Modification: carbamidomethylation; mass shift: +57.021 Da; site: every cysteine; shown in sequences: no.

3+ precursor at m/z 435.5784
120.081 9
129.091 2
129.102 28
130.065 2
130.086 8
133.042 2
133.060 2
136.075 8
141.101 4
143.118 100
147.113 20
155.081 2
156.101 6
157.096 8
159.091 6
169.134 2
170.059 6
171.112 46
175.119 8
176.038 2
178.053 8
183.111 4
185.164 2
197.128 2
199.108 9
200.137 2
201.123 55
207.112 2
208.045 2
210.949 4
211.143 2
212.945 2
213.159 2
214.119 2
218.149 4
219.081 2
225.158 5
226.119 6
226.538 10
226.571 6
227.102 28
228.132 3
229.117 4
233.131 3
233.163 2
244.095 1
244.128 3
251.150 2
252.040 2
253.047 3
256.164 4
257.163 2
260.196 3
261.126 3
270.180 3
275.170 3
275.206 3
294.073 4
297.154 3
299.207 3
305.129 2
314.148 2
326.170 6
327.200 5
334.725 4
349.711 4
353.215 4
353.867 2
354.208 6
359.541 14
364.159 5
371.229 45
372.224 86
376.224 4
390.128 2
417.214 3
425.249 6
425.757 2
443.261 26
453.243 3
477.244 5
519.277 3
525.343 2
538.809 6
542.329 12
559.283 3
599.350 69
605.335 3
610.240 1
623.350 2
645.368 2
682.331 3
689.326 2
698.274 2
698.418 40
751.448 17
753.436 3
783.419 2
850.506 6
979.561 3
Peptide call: DIPEVPEHIKK
Estimated confidence: 0.99
Close rivals: none found
Mods: none
Monoisotopic mass: 1303.7136 Da
Precursor error: -0.2 ppm
Intensity explained: 20%
Cleavages seen: 7 of 10
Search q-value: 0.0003
Organism: Fervidobacterium changbaicum
Residues the ladder does not order: D1-I2, P6-E7, H8-I9
Labelled peaks: 201.123 a2, 129.102 y1-H2O, 147.113 y1, 751.448 y6, 359.541 y9 3+, 130.086 y1-NH3, 326.170 b3, 850.506 y7, 538.809 y9 2+, 376.224 y6 2+, 229.117 b2, 275.206 y2, 979.561 y8, 425.757 y7 2+, 525.343 y4

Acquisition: Sample species: Fervidobacterium changbaicum. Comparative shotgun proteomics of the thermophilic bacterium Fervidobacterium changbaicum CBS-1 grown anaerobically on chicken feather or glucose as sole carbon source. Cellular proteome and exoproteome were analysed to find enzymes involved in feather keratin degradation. Experimental condition: strain: CBS-1; genome: CP026721. Protease: trypsin. The mass spectrometer used for acquisition was Orbitrap Exploris 480.